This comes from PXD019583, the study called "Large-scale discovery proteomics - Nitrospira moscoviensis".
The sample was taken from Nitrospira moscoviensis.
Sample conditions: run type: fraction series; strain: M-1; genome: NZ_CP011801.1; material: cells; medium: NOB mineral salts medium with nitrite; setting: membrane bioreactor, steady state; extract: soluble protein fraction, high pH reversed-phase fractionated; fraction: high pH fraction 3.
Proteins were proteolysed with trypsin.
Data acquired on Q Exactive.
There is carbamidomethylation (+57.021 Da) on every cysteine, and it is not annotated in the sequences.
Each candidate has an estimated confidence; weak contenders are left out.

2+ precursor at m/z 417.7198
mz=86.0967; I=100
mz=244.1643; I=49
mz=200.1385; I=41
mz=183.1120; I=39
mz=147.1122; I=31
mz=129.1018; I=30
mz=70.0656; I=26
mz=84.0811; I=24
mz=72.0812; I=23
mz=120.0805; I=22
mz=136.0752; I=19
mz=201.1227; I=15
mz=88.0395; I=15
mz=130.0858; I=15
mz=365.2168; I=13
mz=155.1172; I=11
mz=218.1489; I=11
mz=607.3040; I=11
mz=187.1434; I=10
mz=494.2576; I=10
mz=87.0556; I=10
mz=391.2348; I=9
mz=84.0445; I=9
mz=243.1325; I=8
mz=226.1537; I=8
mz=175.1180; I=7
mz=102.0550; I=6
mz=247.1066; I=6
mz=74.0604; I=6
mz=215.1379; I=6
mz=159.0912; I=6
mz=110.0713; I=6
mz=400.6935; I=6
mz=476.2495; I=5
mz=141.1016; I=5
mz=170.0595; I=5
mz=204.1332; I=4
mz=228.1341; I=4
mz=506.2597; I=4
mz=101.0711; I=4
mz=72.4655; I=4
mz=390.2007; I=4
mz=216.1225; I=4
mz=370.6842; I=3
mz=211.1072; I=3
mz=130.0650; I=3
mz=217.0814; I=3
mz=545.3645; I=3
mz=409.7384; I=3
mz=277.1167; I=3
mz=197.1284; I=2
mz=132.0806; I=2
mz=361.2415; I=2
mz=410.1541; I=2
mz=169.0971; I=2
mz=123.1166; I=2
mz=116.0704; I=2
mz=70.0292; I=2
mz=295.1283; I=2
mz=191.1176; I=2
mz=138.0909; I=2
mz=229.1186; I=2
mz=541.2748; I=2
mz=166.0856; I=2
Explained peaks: y1 +K = 147.1122, y2 +P = 244.1643, y3 +F = 391.2348, y4 +D = 506.2597, y5 +T = 607.3040, b2 +NL = 228.1341, y1-H2O = 129.1018, y1-NH3 = 130.0858, y2-H2O = 226.1537, b2-NH3 = 211.1072, a1 = 87.0556, a2 = 200.1385, int(LT-CO) = 187.1434, int(LT-H2O) = 197.1284, int(LT) = 215.1379, int(TD) = 217.0814, P immonium = 70.0656, T immonium = 74.0604, K-NH3 immonium = 84.0811, L/I immonium = 86.0967, D immonium = 88.0395, F immonium = 120.0805
Putative peptide: NLTDFPK
Probability: 99%
Molecular formula: C38H59N9O12
Calculated mass: 833.4283 Da
Share of listed intensity explained: 61%
Bonds covered: 5 of 6
Protein's organism: Nitrospira moscoviensis
Measured neutral mass: 833.425 Da
Residues whose order the peaks leave open: N1-L2